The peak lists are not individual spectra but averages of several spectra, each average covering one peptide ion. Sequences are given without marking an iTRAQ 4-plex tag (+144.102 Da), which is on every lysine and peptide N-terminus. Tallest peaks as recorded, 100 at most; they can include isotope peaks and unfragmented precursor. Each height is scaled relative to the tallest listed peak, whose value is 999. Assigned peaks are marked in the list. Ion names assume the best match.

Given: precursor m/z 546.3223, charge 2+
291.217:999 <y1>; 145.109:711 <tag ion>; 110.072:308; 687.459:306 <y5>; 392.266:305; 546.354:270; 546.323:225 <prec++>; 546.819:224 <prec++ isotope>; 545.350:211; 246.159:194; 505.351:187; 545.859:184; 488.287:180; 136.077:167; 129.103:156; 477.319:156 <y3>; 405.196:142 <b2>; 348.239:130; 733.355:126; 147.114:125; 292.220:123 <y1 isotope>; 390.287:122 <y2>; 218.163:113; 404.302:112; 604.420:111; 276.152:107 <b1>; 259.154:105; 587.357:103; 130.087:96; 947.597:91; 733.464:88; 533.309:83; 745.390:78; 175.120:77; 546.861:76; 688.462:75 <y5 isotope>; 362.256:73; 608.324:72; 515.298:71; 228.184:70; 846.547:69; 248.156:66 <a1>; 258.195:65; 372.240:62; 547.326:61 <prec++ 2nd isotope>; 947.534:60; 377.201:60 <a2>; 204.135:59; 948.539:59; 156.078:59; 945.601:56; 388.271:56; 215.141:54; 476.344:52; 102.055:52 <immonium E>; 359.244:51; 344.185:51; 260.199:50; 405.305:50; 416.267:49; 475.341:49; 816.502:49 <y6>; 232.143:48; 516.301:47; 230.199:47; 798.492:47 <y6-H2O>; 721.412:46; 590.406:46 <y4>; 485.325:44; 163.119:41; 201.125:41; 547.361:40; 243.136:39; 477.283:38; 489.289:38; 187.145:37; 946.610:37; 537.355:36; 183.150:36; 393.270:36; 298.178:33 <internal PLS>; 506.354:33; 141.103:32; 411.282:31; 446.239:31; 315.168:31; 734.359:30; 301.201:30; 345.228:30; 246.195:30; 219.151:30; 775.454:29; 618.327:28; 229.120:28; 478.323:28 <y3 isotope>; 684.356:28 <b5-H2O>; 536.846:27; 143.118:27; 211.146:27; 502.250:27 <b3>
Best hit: MEPLSVK
P(correct): 0.99
Also possible: none close
Matched intensity: 38%

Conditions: The specimen is from Plasmodium falciparum. These are HCD spectra.